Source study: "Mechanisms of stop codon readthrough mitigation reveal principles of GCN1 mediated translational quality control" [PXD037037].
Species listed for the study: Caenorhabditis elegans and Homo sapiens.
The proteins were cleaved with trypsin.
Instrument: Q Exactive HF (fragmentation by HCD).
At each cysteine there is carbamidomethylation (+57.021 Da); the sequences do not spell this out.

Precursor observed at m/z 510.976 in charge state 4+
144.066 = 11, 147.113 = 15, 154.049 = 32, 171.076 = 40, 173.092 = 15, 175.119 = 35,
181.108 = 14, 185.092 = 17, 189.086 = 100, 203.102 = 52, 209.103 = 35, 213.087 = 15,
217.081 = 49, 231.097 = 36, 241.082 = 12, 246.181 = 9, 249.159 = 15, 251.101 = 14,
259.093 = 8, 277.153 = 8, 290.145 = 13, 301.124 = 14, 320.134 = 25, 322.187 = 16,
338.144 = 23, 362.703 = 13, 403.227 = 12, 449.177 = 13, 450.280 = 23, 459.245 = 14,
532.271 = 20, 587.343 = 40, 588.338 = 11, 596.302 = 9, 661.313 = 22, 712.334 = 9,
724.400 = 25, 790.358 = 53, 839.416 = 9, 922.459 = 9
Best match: SEEAHAEDSVM[Oxidation]DHHFRK (90%)
Chemical formula: C84H125N27O31S | Explained intensity: 37% | Bond coverage: 6 of 16 | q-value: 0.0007 | Protein match: SERPINE1 mRNA-binding protein 1 (SERBP1, Q8NC51) | Protein positions: 330-346 | Measured neutral mass: 2039.875 Da
Labelled peaks:
- 189.09: a2
- 217.08: b2
- 587.34: y4
- 320.13: int EAH-H2O
- 724.40: y5
- 450.28: y3
- 338.14: int EAH
- 147.11: y1
- 362.70: y5++
- 922.46: y7-CH4SO
- 839.42: y6